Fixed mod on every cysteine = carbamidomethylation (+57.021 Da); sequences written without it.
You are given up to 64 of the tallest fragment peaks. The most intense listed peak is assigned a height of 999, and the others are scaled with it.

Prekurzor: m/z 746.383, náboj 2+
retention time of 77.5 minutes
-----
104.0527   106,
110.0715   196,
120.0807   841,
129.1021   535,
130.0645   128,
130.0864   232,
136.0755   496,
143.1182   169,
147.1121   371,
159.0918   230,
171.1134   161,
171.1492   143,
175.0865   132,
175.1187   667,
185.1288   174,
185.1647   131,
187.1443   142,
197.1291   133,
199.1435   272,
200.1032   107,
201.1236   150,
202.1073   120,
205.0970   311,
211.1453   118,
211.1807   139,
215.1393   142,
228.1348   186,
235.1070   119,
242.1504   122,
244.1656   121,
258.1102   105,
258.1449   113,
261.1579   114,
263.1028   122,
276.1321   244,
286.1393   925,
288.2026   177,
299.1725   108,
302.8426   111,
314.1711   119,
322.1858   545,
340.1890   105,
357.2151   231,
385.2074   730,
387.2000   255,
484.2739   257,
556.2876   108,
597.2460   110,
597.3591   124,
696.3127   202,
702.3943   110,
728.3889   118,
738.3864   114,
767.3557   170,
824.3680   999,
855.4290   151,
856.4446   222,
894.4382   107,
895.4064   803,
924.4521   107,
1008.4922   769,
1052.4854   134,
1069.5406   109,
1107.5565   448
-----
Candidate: ADVVVLAGAVCDFR (0.98)
Mods: only the fixed ones
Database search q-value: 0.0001
Protein match: 2-hydroxyacyl-CoA lyase 2 (Ilvbl, Q8BU33)
Residues: 344-357
Order not fixed by the main ion series: A1-V3, C11-D12
Peak labels: 120.0807 F immonium | 143.1182 internal AV-CO | 171.1134 internal AV | 171.1492 internal VV-CO | 175.1187 y1+ | 185.1288 internal LA | 199.1435 internal VV | 200.1032 internal AGA | 228.1348 internal GAV | 235.1070 internal DF-CO | 242.1504 internal LAG | 258.1449 a3+ | 263.1028 internal DF | 286.1393 b3+ | 299.1725 internal AGAV | 314.1711 internal DVV | 322.1858 y2+ | 357.2151 a4+ | 385.2074 b4+ | 484.2739 b5+ | 597.2460 y4+ | 597.3591 b6+ | 696.3127 y5+ | 767.3557 y6+ | 824.3680 y7+ | 895.4064 y8+ | 1008.4922 y9+ | 1107.5565 y10+

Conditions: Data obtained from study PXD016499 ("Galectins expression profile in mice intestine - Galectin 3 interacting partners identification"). Derived from Mus musculus. The proteins had been digested by trypsin. Fragmentation | HCD.